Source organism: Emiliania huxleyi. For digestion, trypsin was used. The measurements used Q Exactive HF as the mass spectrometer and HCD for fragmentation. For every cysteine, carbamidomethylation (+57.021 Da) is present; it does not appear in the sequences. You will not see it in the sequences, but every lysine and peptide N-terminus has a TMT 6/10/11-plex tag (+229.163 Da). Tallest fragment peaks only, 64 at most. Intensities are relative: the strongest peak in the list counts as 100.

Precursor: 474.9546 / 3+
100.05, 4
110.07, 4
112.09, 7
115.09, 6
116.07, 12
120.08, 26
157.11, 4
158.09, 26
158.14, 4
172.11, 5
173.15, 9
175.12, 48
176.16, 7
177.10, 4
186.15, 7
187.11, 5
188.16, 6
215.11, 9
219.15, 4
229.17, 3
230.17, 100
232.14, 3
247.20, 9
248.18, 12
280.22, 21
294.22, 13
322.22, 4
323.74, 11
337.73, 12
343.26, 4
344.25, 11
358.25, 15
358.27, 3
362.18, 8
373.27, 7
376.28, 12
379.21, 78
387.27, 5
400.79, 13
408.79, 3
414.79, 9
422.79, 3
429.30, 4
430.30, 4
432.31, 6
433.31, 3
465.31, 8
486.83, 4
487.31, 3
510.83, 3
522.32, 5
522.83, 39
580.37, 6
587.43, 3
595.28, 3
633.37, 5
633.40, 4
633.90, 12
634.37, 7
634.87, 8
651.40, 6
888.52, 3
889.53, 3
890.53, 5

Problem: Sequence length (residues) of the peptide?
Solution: The peptide has 8 residues.

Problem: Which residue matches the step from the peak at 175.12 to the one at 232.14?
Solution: For a gap of 57.02, the match is glycine (G), with residue mass 57.02.

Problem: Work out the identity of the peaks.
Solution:
175.12  y1 +R
232.14  y2 +G
379.21  y3 +F
595.28  y5 +TD
587.43  b1 +K
294.22  b1++
358.25  b2++ +Q
414.79  b3++ +L
465.31  b4++ +T
522.83  b5++ +D
157.11  y1-H2O
158.09  y1-NH3
215.11  y2-NH3
362.18  y3-NH3
112.09  Imm-R-NH3
120.08  Imm-F
230.17  whole tag

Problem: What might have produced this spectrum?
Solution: KQLTDFGR (secure)

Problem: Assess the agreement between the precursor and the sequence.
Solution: Computed m/z 474.9538, giving +1.6 ppm error.

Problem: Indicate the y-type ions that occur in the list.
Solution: y1, y2, y3 and y5.